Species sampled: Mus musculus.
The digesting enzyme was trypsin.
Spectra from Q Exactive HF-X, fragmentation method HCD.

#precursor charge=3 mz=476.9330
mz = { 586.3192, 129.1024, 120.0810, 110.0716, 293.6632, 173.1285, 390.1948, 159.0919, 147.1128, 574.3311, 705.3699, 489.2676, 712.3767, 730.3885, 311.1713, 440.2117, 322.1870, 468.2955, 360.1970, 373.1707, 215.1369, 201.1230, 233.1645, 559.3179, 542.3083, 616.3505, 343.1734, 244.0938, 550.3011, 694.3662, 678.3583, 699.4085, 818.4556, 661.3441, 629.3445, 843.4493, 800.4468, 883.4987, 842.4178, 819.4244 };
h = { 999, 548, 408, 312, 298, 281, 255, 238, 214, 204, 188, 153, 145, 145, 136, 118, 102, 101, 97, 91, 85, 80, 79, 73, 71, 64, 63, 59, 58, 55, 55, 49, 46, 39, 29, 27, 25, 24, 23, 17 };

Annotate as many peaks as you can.
y1 +K (147.1128) | y3 +NE (390.1948) | y4 +V (489.2676) | y5 +P (586.3192) | y5^2 (293.6632) | y6 +L (699.4085) | y7 +T (800.4468) | b5 (542.3083) | b6 +S (629.3445) | b7 +T (730.3885) | y1-18 (129.1024) | y3-17 (373.1707) | b3-18^2 (120.0810) | b7-18 (712.3767) | internal TL (215.1369) | internal NE (244.0938) | internal PVN (311.1713) | internal GVW (343.1734) | internal PVNE (440.2117) | immonium W (159.0919)

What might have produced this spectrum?
AKGVWSTLPVNEK
Confidence in the match: 99%
Next best: -

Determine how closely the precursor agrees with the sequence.
The error is -0.1 ppm, given a calculated m/z of 476.9330.

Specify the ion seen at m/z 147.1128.
The peak at m/z 147.1128 comes from y1, that is, the last residue (K), charge 1+.

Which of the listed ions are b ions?
b5, b6 and b7.